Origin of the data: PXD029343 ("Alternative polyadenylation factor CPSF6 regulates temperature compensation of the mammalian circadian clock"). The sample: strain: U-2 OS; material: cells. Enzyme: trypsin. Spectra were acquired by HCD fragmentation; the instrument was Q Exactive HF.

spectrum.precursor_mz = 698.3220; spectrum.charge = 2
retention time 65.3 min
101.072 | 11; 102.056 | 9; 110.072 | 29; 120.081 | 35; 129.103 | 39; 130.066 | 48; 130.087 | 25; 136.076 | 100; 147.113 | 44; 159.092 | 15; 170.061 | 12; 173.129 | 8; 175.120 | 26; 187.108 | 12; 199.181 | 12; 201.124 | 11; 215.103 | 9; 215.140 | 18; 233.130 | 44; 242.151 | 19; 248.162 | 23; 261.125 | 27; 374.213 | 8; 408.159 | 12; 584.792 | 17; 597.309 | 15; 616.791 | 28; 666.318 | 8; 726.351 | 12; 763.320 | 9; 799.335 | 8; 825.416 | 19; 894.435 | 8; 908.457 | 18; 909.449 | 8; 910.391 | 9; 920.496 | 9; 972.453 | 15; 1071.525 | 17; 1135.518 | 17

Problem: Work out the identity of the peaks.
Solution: y1 at 147.113, y2 at 248.162, y4 at 597.309, y5 at 726.351, y6 at 825.416, y7 at 972.453, y8 at 1135.518, y9++ at 616.791, b2 at 261.125, b6 at 799.335, y1-H2O at 129.103, y1-NH3 at 130.087, y7-CH4SO at 908.457, y8-CH4SO at 1071.525, y9-CH4SO++ at 584.792, a2 at 233.130, prec-CH4SO++ at 666.318, int. PYM[Oxidation] at 408.159, Imm-E at 102.056, Imm-Y at 136.076, Imm-W at 159.092

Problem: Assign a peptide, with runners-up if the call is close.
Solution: YPYM[Oxidation]VEWYTK [almost certain]